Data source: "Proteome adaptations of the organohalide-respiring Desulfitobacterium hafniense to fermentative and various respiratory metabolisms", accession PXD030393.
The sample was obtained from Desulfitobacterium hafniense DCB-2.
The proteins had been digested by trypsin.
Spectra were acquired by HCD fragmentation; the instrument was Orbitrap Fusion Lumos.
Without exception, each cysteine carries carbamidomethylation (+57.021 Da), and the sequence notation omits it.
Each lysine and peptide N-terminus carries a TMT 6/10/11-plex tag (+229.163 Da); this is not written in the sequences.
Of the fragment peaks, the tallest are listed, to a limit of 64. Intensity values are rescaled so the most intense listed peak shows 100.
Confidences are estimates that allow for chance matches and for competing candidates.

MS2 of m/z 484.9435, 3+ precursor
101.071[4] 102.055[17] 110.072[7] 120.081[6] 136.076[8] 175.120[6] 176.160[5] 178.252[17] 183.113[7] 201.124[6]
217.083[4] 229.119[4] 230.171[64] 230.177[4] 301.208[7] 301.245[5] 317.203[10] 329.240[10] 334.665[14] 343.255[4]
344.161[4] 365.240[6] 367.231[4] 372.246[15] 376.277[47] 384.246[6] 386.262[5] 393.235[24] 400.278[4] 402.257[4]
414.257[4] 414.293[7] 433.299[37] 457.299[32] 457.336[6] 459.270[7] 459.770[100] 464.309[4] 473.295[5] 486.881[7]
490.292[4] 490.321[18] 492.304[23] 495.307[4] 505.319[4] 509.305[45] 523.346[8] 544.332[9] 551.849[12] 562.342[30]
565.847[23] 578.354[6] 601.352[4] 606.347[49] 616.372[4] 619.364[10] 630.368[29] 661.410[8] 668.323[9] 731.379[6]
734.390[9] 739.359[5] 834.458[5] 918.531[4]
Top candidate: GISEDQAFK - likely, 75%
Neutral mass: 1451.809 Da
Peak labels: 101.071 is imm. Q; 102.055 is imm. E; 120.081 is imm. F; 230.171 is intact tag; 376.277 is y1; 400.278 is b2; 523.346 is y2; 731.379 is b5